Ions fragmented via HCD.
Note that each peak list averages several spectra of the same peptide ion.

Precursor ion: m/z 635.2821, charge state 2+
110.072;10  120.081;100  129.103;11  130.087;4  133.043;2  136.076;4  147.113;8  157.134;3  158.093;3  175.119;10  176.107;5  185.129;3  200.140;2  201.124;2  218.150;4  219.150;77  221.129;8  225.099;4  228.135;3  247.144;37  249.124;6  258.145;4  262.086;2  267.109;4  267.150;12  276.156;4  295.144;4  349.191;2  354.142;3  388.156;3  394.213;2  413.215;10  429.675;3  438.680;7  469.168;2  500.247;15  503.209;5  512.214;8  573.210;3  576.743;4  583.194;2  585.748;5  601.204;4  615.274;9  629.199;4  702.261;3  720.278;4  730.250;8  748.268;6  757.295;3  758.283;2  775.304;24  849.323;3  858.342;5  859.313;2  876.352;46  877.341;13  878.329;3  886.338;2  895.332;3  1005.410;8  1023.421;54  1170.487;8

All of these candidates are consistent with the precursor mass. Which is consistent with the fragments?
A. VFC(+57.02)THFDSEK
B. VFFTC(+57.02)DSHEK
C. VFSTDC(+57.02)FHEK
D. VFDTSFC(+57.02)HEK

B. b and y ions with a match: 7 for A, 15 for B, 8 for C and 8 for D.

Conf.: confident
Fragment annotation:
y1	147.113
y2	276.156
y3	413.215
y4	500.247
y5	615.274
y6	775.304
y6^2	388.156
y7	876.352
y7^2	438.680
y8	1023.421
y8^2	512.214
y9	1170.487
y9^2	585.748
b2	247.144
b3	394.213
y1-H2O	129.103
y1-NH3	130.087
y2-H2O	258.145
y6-H2O	757.295
y6-NH3	758.283
y7-H2O	858.342
y7-H2O^2	429.675
y8-H2O	1005.410
y8-H2O^2	503.209
y9-H2O^2	576.743
a2	219.150
int. FT-CO	221.129
int. SH	225.099
int. FT	249.124
int. TC(+57.02)	262.086
int. HE	267.109
int. FF-CO	267.150
int. FF	295.144
int. SHE	354.142
int. DSHE	469.168
imm. H	110.072
imm. F	120.081
imm. C(cam)	133.043
y7 M+1	877.341